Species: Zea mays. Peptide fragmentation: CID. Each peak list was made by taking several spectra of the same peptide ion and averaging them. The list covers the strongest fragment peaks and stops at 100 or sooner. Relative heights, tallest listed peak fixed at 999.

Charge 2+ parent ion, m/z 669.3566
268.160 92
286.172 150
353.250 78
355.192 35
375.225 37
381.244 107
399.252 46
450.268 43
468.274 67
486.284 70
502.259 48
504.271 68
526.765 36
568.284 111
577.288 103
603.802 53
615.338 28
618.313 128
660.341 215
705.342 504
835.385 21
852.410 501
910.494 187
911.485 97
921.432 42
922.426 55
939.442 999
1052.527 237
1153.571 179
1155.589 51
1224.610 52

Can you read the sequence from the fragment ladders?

Charge 2+ and m/z 669.3566 put the neutral mass of the precursor at 1336.699 Da.

y series, C-terminal residue first, counted from water plus a proton (19.018):
y ion 375.225: +356.207 = an unresolved gap
y ion 504.271: +129.046 = E
y ion 618.313: +114.042 = N
y ion 705.342: +87.029 = S
y ion 852.410: +147.068 = F
y ion 939.442: +87.032 = S
y ion 1052.527: +113.085 = L/I
y ion 1153.571: +101.044 = T
y ion 1224.610: +71.039 = A
End of the y ladder to MH+: 113.10 = L/I

The b series goes from the N-terminus, and its starting value is a proton (1.007):
b ion 286.172: +285.165 = possibly V + W (order not shown)
b ion 399.252: +113.080 = L/I
b ion 486.284: +87.032 = S

These steps get as far as LATLSFSNE(356.207 Da), leaving the gaps open. Each L may be isoleucine.

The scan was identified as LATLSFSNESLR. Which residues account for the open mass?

SLR weighs 356.217, for the gap of 356.207.
The peptide's calculated mass is 1336.699 Da.

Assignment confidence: very high
Ion assignments:
268.160 b3-H2O
286.172 b3
375.225 y3
381.244 b4-H2O
399.252 b4
468.274 b5-H2O
486.284 b5
504.271 y4
526.765 y9^2+
568.284 y10-H2O^2+
577.288 y10^2+
603.802 y11-H2O^2+
615.338 b6-H2O
618.313 y5
660.341 prec-H2O^2+
705.342 y6
835.385 y7-NH3
852.410 y7
921.432 y8-H2O
922.426 y8-NH3
939.442 y8
1052.527 y9
1153.571 y10
1224.610 y11